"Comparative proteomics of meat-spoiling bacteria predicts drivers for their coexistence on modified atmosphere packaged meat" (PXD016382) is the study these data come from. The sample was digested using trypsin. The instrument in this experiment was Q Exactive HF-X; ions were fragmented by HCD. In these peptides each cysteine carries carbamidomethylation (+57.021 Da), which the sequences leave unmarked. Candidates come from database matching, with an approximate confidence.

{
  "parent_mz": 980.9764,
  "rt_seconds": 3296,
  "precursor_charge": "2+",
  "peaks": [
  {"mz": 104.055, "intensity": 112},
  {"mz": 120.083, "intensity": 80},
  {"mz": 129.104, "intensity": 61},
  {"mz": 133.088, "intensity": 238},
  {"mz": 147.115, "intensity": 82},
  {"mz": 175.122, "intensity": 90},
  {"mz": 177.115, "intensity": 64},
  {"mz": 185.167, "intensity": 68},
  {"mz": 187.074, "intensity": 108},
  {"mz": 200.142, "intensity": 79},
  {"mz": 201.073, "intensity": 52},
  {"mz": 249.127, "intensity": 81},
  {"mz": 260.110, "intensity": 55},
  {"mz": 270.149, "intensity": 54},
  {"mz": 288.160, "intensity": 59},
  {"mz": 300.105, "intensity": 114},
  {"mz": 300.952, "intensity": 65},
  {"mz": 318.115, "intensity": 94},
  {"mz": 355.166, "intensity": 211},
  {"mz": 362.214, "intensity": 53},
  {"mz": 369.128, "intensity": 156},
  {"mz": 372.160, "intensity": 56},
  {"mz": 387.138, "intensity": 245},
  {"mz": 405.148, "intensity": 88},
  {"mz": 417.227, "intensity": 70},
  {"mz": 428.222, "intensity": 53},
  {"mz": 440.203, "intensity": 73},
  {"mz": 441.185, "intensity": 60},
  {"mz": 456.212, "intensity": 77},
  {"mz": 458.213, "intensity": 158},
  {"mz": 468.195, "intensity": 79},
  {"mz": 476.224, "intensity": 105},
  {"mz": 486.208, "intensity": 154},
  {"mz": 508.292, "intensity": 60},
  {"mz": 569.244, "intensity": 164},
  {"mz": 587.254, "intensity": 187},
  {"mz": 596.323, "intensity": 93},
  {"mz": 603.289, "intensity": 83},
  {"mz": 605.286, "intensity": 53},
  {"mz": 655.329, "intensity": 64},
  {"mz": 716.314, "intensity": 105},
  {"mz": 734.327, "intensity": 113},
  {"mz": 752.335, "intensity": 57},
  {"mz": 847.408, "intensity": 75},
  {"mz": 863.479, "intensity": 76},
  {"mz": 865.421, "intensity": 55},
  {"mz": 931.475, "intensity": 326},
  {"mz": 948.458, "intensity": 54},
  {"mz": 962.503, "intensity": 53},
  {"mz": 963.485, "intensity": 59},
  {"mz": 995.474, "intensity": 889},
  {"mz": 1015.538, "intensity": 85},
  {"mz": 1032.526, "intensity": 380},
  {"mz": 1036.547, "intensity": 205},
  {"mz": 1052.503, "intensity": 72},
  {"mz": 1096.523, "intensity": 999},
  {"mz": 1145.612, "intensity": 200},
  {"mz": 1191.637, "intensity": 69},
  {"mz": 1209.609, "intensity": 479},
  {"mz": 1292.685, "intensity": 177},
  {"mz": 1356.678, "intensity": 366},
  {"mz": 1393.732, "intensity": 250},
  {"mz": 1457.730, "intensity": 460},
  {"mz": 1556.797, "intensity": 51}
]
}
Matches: {"EGMSVTFITPNEM[+15.9949]GYLR": "99%"}
Modified residues: oxidation on M13
Formula: C85H133N21O28S2
Mass error: +15.9 ppm
Intensity explained: 69%
Cleavages seen: 11 of 16
Observed mass: 1959.938 Da
Order not fixed by the main ion series: E1-G2, P10-E12, G14-L16
What each peak is:
1096.523	y9
995.474	y8
1209.609	y10
1457.730	y12
1032.526	y9-CH4SO
1356.678	y11
931.475	y8-CH4SO
1393.732	y12-CH4SO
387.138	b4-H2O
1145.612	y10-CH4SO
587.254	b6-H2O
1292.685	y11-CH4SO
486.208	b5-H2O
300.105	b3-H2O
734.327	b7-H2O
104.055	imm(M)
187.074	b2
318.115	b3
175.122	y1
405.148	b4
249.127	internal-TF
120.083	imm(F)
847.408	b8-H2O
655.329	y5
508.292	y4
288.160	internal-SVT
752.335	b7
865.421	b8
948.458	b9-H2O
270.149	internal-SVT-H2O
362.214	internal-TFI
1556.797	y13